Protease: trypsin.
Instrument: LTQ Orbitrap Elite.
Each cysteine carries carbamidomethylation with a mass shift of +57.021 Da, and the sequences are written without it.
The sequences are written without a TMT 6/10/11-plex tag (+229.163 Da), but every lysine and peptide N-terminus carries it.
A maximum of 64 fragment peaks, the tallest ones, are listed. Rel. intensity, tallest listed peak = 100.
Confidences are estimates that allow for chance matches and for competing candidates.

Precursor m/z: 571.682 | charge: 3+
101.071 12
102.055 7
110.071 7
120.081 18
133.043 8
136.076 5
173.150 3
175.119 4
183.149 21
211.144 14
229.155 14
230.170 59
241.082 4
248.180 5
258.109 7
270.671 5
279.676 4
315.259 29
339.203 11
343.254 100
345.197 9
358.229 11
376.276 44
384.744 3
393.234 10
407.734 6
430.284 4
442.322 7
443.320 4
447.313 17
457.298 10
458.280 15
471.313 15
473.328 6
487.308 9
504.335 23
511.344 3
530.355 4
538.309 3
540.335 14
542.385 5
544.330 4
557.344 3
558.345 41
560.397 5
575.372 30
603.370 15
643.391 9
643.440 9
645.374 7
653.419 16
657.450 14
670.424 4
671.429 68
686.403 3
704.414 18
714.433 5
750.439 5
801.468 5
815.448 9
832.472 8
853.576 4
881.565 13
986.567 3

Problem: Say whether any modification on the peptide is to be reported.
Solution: No modification to report.

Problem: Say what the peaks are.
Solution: 376.276 y1 +K; 504.335 y2 +Q; 575.372 y3 +A; 704.414 y4 +E; 832.472 y5 +Q; 358.229 b1 +Q; 471.313 b2 +L; 558.345 b3 +S; 671.429 b4 +L; 881.565 b6 +PL; 487.308 y2-NH3; 279.676 y3-NH3^2; 686.403 y4-H2O; 815.448 y5-NH3; 407.734 y5-H2O^2; 540.335 b3-H2O; 653.419 b4-H2O; 443.320 a2; 530.355 a3; 853.576 a6; 339.203 int PLQ; 101.071 Q immonium; 102.055 E immonium; 230.170 tag ion

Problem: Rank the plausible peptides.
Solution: QLSLPLQEAQK, 99%

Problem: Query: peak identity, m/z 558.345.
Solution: Ion: b3. m/z: 558.345. Corresponds to the first 3 residues (QLS), charge 1+.

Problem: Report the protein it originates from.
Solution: AP-2 complex subunit alpha (Ap2a1, A0A8I6A4J2), residues 921 to 931.

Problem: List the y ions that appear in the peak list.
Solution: y1, y2, y3, y4 and y5.

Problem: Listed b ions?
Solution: b1, b2, b3, b4 and b6.